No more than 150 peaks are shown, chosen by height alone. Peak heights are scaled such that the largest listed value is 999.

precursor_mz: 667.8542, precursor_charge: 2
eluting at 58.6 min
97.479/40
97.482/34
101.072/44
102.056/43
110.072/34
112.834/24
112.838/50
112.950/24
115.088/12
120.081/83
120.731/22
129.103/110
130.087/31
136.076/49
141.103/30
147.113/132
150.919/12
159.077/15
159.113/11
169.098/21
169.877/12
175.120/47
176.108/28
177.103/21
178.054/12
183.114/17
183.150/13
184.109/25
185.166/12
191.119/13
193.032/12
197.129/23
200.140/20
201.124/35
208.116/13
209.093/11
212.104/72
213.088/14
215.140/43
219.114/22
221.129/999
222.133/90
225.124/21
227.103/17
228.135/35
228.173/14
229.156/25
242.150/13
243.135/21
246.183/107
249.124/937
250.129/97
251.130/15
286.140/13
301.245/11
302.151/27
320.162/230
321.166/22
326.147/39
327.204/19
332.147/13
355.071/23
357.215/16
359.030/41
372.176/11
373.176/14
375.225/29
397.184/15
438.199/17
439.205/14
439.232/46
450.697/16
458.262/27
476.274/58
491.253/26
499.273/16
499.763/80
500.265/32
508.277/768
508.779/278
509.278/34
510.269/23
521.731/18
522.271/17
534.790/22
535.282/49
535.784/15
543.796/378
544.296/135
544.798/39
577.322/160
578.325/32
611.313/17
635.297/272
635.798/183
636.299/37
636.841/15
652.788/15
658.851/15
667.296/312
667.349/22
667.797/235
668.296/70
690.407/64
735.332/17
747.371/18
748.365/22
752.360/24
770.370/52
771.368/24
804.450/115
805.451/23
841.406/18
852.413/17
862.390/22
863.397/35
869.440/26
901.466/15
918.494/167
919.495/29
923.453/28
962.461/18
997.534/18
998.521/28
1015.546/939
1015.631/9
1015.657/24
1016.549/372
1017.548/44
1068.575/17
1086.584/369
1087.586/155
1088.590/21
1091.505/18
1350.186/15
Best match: TFAPQNVTTEVK, 98%
Calculated monoisotopic mass: 1333.6878 Da
Precursor error: +4.5 ppm
Intensity explained: 72%
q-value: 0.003
Neutral mass: 1333.694 Da
Specificity: one end was not made by the enzyme
Stretches of unproven order: T1-F2, Q5-V7
Explained peaks:
| m/z | ion |
|---|---|
| 101.072 | imm(Q) |
| 102.056 | imm(E) |
| 120.081 | imm(F) |
| 129.103 | y1-H2O |
| 130.087 | y1-NH3 |
| 141.103 | internal AP-CO |
| 147.113 | y1 |
| 169.098 | internal AP |
| 183.114 | internal VT-H2O |
| 191.119 | internal FA-CO |
| 201.124 | internal VT |
| 219.114 | internal FA |
| 221.129 | a2 |
| 222.133 | a2 13C |
| 228.173 | y2-H2O |
| 229.156 | y2-NH3 |
| 246.183 | y2 |
| 249.124 | b2 |
| 250.129 | b2 13C |
| 251.130 | b2 13C2 |
| 302.151 | b3-H2O |
| 320.162 | b3 |
| 321.166 | b3 13C |
| 332.147 | internal TTE |
| 357.215 | y3-H2O |
| 375.225 | y3 |
| 439.232 | internal PQNV |
| 458.262 | y4-H2O |
| 476.274 | y4 |
| 499.273 | y9-H2O 2+ |
| 499.763 | y9-NH3 2+ |
| 500.265 | y9-NH3 2+ 13C |
| 508.277 | y9 2+ |
| 508.779 | y9 2+ 13C |
| 509.278 | y9 2+ 13C2 |
| 534.790 | y10-H2O 2+ |
| 535.282 | y10-NH3 2+ |
| 535.784 | y10-NH3 2+ 13C |
| 543.796 | y10 2+ |
| 544.296 | y10 2+ 13C |
| 544.798 | y10 2+ 13C2 |
| 577.322 | y5 |
| 578.325 | y5 13C |
| 658.851 | precursor-H2O 2+ |
| 901.466 | y8-NH3 |
| 918.494 | y8 |
| 919.495 | y8 13C |
| 997.534 | y9-H2O |
| 998.521 | y9-NH3 |
| 1015.546 | y9 |
| 1016.549 | y9 13C |
| 1017.548 | y9 13C2 |
| 1068.575 | y10-H2O |
| 1086.584 | y10 |
| 1087.586 | y10 13C |
| 1088.590 | y10 13C2 |

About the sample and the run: Sample details: organism: Montipora capitata; material: skeletal matrix; treatment: non-bleached. Enzyme used for proteolysis: trypsin. Run on Q Exactive, fragmented with HCD.